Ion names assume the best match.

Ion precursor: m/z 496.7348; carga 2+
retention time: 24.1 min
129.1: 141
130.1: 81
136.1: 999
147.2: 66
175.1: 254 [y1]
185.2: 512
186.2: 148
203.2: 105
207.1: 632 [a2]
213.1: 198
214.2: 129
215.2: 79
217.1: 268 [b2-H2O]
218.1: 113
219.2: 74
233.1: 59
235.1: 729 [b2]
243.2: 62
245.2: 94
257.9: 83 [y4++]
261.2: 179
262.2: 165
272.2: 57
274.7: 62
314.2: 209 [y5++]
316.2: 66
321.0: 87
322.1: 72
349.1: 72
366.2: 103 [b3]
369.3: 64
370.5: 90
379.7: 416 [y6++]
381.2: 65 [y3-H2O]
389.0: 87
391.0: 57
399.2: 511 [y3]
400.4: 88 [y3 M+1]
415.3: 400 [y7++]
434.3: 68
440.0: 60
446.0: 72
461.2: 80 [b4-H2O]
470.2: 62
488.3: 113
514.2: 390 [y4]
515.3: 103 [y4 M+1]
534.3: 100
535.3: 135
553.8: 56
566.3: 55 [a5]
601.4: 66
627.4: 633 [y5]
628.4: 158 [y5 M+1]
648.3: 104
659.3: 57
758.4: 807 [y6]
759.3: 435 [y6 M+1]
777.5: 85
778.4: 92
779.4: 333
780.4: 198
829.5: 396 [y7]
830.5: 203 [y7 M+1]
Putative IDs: {"YAMLDHSR": 0.99}
Modifications: none
Error: +0.5 ppm
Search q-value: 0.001
Protein match: Myelin protein P0 (Mpz, P27573)
Neutral mass: 991.455 Da
Peptide ends: one end was not made by the enzyme
Residues whose order the peaks leave open: H6-S7

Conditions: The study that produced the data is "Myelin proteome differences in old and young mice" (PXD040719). Taxon: Mus musculus. Enzyme: trypsin. Data were collected with HCD fragmentation on Orbitrap Fusion Lumos. Fragment masses are of low resolution, good to about 0.5 m/z.